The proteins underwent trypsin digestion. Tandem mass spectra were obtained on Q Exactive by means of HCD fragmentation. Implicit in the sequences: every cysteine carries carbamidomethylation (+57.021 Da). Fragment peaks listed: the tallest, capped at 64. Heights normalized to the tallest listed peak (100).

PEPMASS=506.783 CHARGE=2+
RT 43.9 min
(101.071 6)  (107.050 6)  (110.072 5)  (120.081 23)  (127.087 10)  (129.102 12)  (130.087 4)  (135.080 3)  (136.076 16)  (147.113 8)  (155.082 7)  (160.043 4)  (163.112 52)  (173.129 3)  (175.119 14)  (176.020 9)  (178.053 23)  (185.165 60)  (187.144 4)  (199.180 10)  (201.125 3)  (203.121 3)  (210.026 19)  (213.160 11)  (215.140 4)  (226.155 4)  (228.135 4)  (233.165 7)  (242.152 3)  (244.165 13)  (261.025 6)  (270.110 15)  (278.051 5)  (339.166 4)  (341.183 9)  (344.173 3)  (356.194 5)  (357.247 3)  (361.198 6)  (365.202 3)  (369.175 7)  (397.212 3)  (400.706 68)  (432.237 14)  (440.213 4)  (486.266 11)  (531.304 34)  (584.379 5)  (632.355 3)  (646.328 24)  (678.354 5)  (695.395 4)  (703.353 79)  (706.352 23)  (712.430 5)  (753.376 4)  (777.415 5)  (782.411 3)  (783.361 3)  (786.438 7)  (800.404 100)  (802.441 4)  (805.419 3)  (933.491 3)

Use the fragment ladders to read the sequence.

Precursor neutral mass is 1011.551 Da (m/z 506.783, charge state 2+).

For the y series, read from the C-terminus and start from water plus a proton (19.018):
y1 175.119: +156.101 = R
y2 361.198: +186.079 = W
y3 432.237: +71.039 = A
y4 531.304: +99.067 = V
y5 646.328: +115.024 = D
y6 703.353: +57.025 = G
y7 800.404: +97.051 = P
Last y ion to whole peptide (MH+): 212.15 = possibly L/I + V

From these steps alone: (212.15 Da)PGDVAWR.

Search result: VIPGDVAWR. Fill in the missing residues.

212.15 = VI (calculated 212.152)
Its calculated mass is 1011.550 Da, and the precursor gives 1011.551.

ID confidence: secure
Ion assignments: 175.12 y1; 361.20 y2; 432.24 y3; 531.30 y4; 646.33 y5; 703.35 y6; 800.40 y7; 400.71 y7++; 213.16 b2; 344.17 y2-NH3; 185.17 a2; 127.09 int. PG-CO; 155.08 int. PG; 270.11 int. PGD; 369.18 int. PGDV; 440.21 int. PGDVA